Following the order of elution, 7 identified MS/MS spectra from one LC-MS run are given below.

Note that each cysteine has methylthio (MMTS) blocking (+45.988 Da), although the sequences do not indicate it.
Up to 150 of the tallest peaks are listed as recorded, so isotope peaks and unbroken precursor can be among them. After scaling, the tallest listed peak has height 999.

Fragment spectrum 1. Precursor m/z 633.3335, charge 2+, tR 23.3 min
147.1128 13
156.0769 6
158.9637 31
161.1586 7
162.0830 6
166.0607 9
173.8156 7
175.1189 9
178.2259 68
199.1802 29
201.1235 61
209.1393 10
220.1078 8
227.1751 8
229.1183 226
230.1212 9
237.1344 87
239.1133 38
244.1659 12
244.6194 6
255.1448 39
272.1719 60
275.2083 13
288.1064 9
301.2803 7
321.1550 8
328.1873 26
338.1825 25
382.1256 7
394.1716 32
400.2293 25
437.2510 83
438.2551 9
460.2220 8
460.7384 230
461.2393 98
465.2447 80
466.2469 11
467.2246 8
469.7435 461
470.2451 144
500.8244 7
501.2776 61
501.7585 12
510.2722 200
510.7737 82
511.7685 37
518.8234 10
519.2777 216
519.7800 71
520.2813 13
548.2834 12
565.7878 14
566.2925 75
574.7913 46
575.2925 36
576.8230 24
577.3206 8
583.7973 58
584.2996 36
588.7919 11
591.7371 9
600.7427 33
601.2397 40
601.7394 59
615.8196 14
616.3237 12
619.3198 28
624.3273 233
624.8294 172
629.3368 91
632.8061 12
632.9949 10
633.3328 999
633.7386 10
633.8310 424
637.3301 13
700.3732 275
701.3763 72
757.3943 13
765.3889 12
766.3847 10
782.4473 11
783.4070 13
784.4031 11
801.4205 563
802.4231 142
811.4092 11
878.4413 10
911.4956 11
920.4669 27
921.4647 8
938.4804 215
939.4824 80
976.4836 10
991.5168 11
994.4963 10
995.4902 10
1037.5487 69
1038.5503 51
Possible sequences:
  VEVHTAQTQPR	99%
Assignments: y1 at 175.1189 | y2 at 272.1719 | y3 at 400.2293 | y4 at 501.2776 | y5 at 629.3368 | y6 at 700.3732 | y7 at 801.4205 | y8 at 938.4804 | y8^2+ at 469.7435 | y9 at 1037.5487 | y9^2+ at 519.2777 | y10^2+ at 583.7973 | b2 at 229.1183 | b3 at 328.1873 | b4 at 465.2447 | b5 at 566.2925 | b6 at 637.3301 | b7 at 765.3889 | b9 at 994.4963 | y2-NH3 at 255.1448 | y7-H2O at 783.4070 | y8-H2O at 920.4669 | y8-H2O^2+ at 460.7384 | y9-H2O^2+ at 510.2722 | y10-H2O^2+ at 574.7913 | b5-H2O at 548.2834 | b6-H2O at 619.3198 | b9-H2O at 976.4836 | a2 at 201.1235 | a4 at 437.2510 | p-H2O^2+ at 624.3273 | p^2+ at 633.3328 | int. VH-CO at 209.1393 | int. VH at 237.1344 | int. HT at 239.1133 | int. VHT at 338.1825 | int. EVHT at 467.2246 | b2 M+1 at 230.1212 | a4 M+1 at 438.2551 | y8-H2O^2+ M+1 at 461.2393 | b4 M+1 at 466.2469 | y8^2+ M+1 at 470.2451 | y9-H2O^2+ M+1 at 510.7737 | y9^2+ M+1 at 519.7800 | y9^2+ M+2 at 520.2813 | y10-H2O^2+ M+1 at 575.2925 | y10^2+ M+1 at 584.2996 | p-H2O^2+ M+1 at 624.8294 | p^2+ M+1 at 633.8310 | y6 M+1 at 701.3763 | y7-H2O M+1 at 784.4031 | y7 M+1 at 802.4231 | y8-H2O M+1 at 921.4647 | y8 M+1 at 939.4824 | y9 M+1 at 1038.5503

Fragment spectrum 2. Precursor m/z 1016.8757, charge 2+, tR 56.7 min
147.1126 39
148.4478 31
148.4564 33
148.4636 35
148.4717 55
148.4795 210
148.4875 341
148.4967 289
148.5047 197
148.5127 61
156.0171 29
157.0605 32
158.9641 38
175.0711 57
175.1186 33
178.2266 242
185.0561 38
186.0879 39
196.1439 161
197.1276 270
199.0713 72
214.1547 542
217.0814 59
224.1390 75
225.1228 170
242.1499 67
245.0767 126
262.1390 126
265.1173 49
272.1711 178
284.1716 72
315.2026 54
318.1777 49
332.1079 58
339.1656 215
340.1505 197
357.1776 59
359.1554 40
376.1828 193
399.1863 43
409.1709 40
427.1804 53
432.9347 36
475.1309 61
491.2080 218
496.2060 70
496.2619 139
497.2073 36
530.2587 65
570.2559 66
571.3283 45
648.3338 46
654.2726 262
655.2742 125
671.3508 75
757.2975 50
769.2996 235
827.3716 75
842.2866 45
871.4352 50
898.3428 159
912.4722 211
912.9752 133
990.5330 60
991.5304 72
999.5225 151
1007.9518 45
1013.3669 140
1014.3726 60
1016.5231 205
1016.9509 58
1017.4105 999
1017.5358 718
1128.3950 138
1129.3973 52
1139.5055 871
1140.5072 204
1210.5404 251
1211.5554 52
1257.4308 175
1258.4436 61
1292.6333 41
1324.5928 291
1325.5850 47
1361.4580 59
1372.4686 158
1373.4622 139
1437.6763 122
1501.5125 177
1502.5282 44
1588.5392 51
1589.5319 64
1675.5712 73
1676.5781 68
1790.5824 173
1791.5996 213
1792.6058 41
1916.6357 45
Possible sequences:
  QIDSSEDEDDEDYDNDK at M+1	99%
Assignments: y1 at 147.1126 | y2 at 262.1390 | y3 at 376.1828 | y4 at 491.2080 | y5 at 654.2726 | y6 at 769.2996 | y7 at 898.3428 | y8 at 1013.3669 | y9 at 1128.3950 | y10 at 1257.4308 | y11 at 1372.4686 | y12 at 1501.5125 | y13 at 1588.5392 | y14 at 1675.5712 | y15 at 1790.5824 | b2 at 242.1499 | b3 at 357.1776 | y3-NH3 at 359.1554 | b2-H2O at 224.1390 | b2-NH3 at 225.1228 | b3-H2O at 339.1656 | b3-NH3 at 340.1505 | b4-NH3 at 427.1804 | b7-H2O at 757.2975 | b12-NH3 at 1361.4580 | a2 at 214.1547 | int. SED at 332.1079 | int. DEDD at 475.1309 | y5 M+1 at 655.2742 | y8 M+1 at 1014.3726 | y9 M+1 at 1129.3973 | y10 M+1 at 1258.4436 | y11 M+1 at 1373.4622 | y12 M+1 at 1502.5282 | y13 M+1 at 1589.5319 | y14 M+1 at 1676.5781 | y15 M+1 at 1791.5996 | y15 M+2 at 1792.6058

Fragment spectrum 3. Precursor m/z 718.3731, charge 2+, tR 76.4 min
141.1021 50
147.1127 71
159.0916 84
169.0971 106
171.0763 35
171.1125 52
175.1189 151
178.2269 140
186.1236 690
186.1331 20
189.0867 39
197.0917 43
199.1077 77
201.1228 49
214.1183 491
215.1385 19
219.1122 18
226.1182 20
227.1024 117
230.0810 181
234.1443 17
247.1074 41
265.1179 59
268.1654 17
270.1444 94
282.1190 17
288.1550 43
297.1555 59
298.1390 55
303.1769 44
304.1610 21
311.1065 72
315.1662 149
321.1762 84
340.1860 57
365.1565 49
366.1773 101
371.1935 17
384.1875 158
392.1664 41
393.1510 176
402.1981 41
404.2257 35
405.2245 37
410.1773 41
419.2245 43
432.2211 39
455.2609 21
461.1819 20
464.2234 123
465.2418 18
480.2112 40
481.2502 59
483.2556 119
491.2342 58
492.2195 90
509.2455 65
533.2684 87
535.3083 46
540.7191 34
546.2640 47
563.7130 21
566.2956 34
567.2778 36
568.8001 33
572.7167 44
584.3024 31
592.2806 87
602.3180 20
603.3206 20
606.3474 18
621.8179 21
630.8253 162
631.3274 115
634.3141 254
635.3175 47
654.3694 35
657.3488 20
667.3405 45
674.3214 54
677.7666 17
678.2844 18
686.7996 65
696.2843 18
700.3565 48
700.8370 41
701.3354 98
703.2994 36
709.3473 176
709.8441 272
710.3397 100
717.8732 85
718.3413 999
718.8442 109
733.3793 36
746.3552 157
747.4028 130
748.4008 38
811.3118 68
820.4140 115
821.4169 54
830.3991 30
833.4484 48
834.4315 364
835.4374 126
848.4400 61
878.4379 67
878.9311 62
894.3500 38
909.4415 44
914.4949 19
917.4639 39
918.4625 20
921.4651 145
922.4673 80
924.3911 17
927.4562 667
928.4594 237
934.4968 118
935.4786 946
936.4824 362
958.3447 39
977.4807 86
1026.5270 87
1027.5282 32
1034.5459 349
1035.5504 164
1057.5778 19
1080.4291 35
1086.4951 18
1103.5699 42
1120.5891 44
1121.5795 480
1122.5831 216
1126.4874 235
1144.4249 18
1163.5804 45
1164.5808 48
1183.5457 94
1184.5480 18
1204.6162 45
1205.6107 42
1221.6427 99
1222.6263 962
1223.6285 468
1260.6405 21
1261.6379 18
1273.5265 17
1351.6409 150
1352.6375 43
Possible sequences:
  NVTSVTSLTTQ[Deamidated]QR	90%
  NVTSVTSLTTQQ[Deamidated]R	5%
Assignments (top candidate): y1 at 175.1189 | y2 at 303.1769 | y3 at 432.2211 | y4 at 533.2684 | y5 at 634.3141 | y6 at 747.4028 | y7 at 834.4315 | y8 at 935.4786 | y9 at 1034.5459 | y10 at 1121.5795 | y11 at 1222.6263 | b2 at 214.1183 | b3 at 315.1662 | b4 at 402.1981 | b6 at 602.3180 | y8-H2O at 917.4639 | y10-H2O at 1103.5699 | y11-H2O at 1204.6162 | b2-NH3 at 197.0917 | b3-H2O at 297.1555 | b3-NH3 at 298.1390 | b4-H2O at 384.1875 | b5-H2O at 483.2556 | b6-H2O at 584.3024 | a2 at 186.1236 | int. TS-H2O at 171.0763 | int. TS at 189.0867 | int. VT at 201.1228 | int. LT at 215.1385 | int. VTS-H2O at 270.1444 | int. VTS at 288.1550 | y5 M+1 at 635.3175 | y6 M+1 at 748.4008 | y7 M+1 at 835.4374 | y8-H2O M+1 at 918.4625 | y8 M+1 at 936.4824 | y9 M+1 at 1035.5504 | y10 M+1 at 1122.5831 | y11-H2O M+1 at 1205.6107 | y11 M+1 at 1223.6285

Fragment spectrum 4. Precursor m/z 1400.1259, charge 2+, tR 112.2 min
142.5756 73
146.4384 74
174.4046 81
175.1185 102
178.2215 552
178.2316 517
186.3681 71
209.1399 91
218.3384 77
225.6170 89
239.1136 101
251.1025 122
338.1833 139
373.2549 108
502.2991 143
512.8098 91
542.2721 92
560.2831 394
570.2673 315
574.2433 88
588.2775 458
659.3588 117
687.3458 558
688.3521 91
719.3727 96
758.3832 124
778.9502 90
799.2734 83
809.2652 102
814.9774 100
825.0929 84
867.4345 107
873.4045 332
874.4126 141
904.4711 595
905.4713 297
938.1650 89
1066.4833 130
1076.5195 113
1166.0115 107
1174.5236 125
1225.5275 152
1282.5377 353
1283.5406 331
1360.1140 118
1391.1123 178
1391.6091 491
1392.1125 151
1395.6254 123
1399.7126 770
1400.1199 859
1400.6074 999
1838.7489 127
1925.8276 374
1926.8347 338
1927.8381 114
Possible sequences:
  SYVTHVADSTNNNLGCGDSVSEEVVR at M+1	99%
Assignments: y1 at 175.1185 | y3 at 373.2549 | y4 at 502.2991 | y8 at 904.4711 | y10 at 1076.5195 | y11 at 1225.5275 | y12 at 1282.5377 | y13 at 1395.6254 | y18 at 1925.8276 | y22^2+ at 1174.5236 | b2 at 251.1025 | b5 at 588.2775 | b6 at 687.3458 | b7 at 758.3832 | b8 at 873.4045 | y22-NH3^2+ at 1166.0115 | b5-H2O at 570.2673 | a5 at 560.2831 | p-NH3^2+ at 1391.1123 | int. TH at 239.1136 | int. VTH at 338.1833 | b6 M+1 at 688.3521 | b8 M+1 at 874.4126 | y8 M+1 at 905.4713 | y12 M+1 at 1283.5406 | p-NH3^2+ M+1 at 1391.6091 | p-NH3^2+ M+2 at 1392.1125 | y18 M+1 at 1926.8347 | y18 M+2 at 1927.8381

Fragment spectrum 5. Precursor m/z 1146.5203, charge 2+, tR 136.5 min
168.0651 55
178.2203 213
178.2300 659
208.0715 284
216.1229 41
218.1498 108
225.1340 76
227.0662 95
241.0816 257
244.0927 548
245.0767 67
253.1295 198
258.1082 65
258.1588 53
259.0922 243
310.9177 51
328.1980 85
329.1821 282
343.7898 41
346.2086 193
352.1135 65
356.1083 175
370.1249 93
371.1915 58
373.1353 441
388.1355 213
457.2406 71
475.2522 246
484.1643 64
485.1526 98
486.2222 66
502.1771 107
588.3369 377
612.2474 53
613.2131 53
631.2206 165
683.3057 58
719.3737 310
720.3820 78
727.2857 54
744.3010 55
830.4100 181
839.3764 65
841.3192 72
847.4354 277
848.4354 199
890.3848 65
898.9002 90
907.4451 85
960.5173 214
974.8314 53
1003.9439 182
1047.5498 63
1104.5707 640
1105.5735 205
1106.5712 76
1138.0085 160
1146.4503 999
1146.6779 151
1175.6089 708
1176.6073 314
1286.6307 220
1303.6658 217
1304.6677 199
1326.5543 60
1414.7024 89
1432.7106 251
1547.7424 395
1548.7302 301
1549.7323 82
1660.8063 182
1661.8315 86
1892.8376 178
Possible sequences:
  DQEEELDEQAGSIQMLEQAK at M+1	99%
Assignments: y2 at 218.1498 | y3 at 346.2086 | y4 at 475.2522 | y5 at 588.3369 | y6 at 719.3737 | y7 at 847.4354 | y8 at 960.5173 | y9 at 1047.5498 | y10 at 1104.5707 | y11 at 1175.6089 | y12 at 1303.6658 | y13 at 1432.7106 | y14 at 1547.7424 | y15 at 1660.8063 | b2 at 244.0927 | b3 at 373.1353 | b4 at 502.1771 | b5 at 631.2206 | b6 at 744.3010 | y3-H2O at 328.1980 | y3-NH3 at 329.1821 | y4-H2O at 457.2406 | y7-NH3 at 830.4100 | y12-NH3 at 1286.6307 | y13-H2O at 1414.7024 | b2-NH3 at 227.0662 | b3-NH3 at 356.1083 | b4-H2O at 484.1643 | b4-NH3 at 485.1526 | b5-H2O at 613.2131 | b7-H2O at 841.3192 | int. EE-H2O at 241.0816 | int. DE at 245.0767 | int. QE at 258.1082 | int. EE at 259.0922 | int. EEE-H2O at 370.1249 | int. LEQ at 371.1915 | int. EEE at 388.1355 | int. LDEQ at 486.2222 | y6 M+1 at 720.3820 | y7 M+1 at 848.4354 | y10 M+1 at 1105.5735 | y10 M+2 at 1106.5712 | y11 M+1 at 1176.6073 | y12 M+1 at 1304.6677

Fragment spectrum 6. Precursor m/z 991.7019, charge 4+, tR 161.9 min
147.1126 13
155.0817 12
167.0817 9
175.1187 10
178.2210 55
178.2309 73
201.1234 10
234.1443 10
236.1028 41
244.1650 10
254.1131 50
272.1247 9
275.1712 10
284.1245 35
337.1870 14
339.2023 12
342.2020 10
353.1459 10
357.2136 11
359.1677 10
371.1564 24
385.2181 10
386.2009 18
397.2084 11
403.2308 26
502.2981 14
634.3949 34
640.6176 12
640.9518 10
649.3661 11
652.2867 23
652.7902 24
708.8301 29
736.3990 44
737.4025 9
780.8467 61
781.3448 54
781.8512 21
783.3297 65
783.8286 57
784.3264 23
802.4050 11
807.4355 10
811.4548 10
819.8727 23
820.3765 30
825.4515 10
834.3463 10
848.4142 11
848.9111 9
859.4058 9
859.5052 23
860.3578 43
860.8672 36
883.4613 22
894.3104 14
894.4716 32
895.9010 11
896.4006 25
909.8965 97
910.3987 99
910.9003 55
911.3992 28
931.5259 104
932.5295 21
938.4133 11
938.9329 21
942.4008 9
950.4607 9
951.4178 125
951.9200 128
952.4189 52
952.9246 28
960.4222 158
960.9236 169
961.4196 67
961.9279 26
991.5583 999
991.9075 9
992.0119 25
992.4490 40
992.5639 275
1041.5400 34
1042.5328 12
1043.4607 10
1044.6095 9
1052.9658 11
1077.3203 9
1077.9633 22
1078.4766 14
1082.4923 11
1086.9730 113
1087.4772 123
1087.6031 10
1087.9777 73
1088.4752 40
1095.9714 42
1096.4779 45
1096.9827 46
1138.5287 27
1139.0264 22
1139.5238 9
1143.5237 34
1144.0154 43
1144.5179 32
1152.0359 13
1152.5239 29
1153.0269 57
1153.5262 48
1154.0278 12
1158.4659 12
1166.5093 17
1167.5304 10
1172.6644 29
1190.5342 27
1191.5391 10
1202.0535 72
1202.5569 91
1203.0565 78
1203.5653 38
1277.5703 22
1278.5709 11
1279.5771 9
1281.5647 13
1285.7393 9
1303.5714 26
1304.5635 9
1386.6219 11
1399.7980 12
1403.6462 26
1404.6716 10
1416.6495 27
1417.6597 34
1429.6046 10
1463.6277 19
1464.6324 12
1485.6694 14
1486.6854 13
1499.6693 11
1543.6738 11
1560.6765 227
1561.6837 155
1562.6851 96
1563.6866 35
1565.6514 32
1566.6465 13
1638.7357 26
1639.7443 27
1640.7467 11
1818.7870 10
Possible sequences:
  SRDSPTGSSGSFHLCPGVTPSSIVPGESCFSASFVQQK at M+1	99%
Assignments: y1 at 147.1126 | y2 at 275.1712 | y3 at 403.2308 | y4 at 502.2981 | y5 at 649.3661 | y6 at 736.3990 | y7 at 807.4355 | y8 at 894.4716 | y9 at 1041.5400 | y10 at 1190.5342 | y11 at 1277.5703 | y13 at 1463.6277 | y14 at 1560.6765 | y14^2+ at 780.8467 | b3 at 359.1677 | b12 at 1166.5093 | b13 at 1303.5714 | b13^2+ at 652.2867 | b14 at 1416.6495 | b14^2+ at 708.8301 | b15 at 1565.6514 | b15^2+ at 783.3297 | b17^2+ at 860.3578 | b18 at 1818.7870 | b18^2+ at 909.8965 | b19^2+ at 960.4222 | b19^3+ at 640.6176 | b22^2+ at 1095.9714 | b23^2+ at 1152.5239 | b24^2+ at 1202.0535 | y3-H2O at 385.2181 | y3-NH3 at 386.2009 | b19-H2O^2+ at 951.4178 | b21-H2O^2+ at 1043.4607 | b22-H2O^2+ at 1086.9730 | b23-H2O^2+ at 1143.5237 | int. PG at 155.0817 | int. VT at 201.1234 | int. PSS-H2O at 254.1131 | int. PSS at 272.1247 | int. PGE at 284.1245 | int. PGES at 371.1564 | b19^3+ M+1 at 640.9518 | b13^2+ M+1 at 652.7902 | y6 M+1 at 737.4025 | y14^2+ M+1 at 781.3448 | y14^2+ M+2 at 781.8512 | b15^2+ M+1 at 783.8286 | b15^2+ M+2 at 784.3264 | b17^2+ M+1 at 860.8672 | b18^2+ M+1 at 910.3987 | b18^2+ M+2 at 910.9003 | b18^2+ M+3 at 911.3992 | b19-H2O^2+ M+1 at 951.9200 | b19-H2O^2+ M+2 at 952.4189 | b19-H2O^2+ M+3 at 952.9246 | b19^2+ M+1 at 960.9236 | b19^2+ M+2 at 961.4196 | b19^2+ M+3 at 961.9279 | b22-H2O^2+ M+1 at 1087.4772 | b22-H2O^2+ M+2 at 1087.9777 | b22-H2O^2+ M+3 at 1088.4752 | b22^2+ M+1 at 1096.4779 | b22^2+ M+2 at 1096.9827 | b23-H2O^2+ M+1 at 1144.0154 | b23-H2O^2+ M+2 at 1144.5179 | b23^2+ M+1 at 1153.0269 | b23^2+ M+2 at 1153.5262 | b23^2+ M+3 at 1154.0278 | y10 M+1 at 1191.5391 | b24^2+ M+1 at 1202.5569 | b24^2+ M+2 at 1203.0565 | b24^2+ M+3 at 1203.5653 | y11 M+1 at 1278.5709 | y11 M+2 at 1279.5771 | b13 M+1 at 1304.5635 | b14 M+1 at 1417.6597 | y13 M+1 at 1464.6324 | y14 M+1 at 1561.6837 | y14 M+2 at 1562.6851 | y14 M+3 at 1563.6866 | b15 M+1 at 1566.6465

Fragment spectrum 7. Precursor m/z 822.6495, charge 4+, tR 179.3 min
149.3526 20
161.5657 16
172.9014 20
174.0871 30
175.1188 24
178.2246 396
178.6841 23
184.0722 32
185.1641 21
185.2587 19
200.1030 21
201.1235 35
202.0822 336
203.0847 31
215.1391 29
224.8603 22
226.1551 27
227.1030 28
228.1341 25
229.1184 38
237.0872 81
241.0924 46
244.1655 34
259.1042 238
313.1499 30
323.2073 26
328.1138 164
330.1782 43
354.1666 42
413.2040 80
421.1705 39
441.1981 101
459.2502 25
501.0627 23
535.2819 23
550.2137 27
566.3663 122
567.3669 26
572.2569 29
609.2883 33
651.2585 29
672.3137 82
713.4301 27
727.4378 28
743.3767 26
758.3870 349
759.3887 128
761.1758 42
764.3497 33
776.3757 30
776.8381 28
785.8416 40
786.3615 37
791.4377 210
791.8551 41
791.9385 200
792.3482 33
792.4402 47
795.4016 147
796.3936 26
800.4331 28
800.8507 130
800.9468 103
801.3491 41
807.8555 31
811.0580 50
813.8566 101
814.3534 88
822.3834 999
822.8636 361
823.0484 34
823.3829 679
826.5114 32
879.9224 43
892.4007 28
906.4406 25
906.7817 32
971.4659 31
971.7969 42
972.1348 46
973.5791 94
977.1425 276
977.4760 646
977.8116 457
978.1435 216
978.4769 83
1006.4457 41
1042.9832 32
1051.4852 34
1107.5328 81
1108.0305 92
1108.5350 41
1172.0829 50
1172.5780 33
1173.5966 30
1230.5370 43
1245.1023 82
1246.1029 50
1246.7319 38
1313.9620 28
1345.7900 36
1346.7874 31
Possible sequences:
  NSGVPDDIFKLDDLSVLDLSHNQLTECPR at M+1	99%
Assignments: y1 at 175.1188 | y3 at 421.1705 | y4 at 550.2137 | y5 at 651.2585 | y6 at 764.3497 | y7 at 892.4007 | y8 at 1006.4457 | y9^2+ at 572.2569 | y10 at 1230.5370 | y11^2+ at 672.3137 | y13^2+ at 786.3615 | y19^2+ at 1107.5328 | y21^2+ at 1245.1023 | y23^3+ at 906.4406 | y25^3+ at 977.1425 | b2 at 202.0822 | b3 at 259.1042 | b2-H2O at 184.0722 | b3-H2O at 241.0924 | a2 at 174.0871 | int. PDD at 328.1138 | int. PDDI at 441.1981 | b2 M+1 at 203.0847 | y23^3+ M+1 at 906.7817 | y25^3+ M+1 at 977.4760 | y25^3+ M+2 at 977.8116 | y25^3+ M+3 at 978.1435 | y19^2+ M+1 at 1108.0305 | y19^2+ M+2 at 1108.5350

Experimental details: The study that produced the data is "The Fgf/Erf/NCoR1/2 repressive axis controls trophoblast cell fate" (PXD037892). Sample: Mus musculus. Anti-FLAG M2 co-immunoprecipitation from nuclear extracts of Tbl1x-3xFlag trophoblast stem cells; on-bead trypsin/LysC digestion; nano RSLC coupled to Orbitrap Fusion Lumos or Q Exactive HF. The sample: strain: TSGFP trophoblast stem cell line; material: trophoblast stem cells; genotype: Tbl1x-3xFlag overexpression; treatment: PD0325901; dose: 3 µM; extract: anti-FLAG co-immunoprecipitation of nuclear extract, on-bead digest; method: Orbitrap Fusion Lumos. The peptides result from digestion with trypsin. Precursors were fragmented using HCD.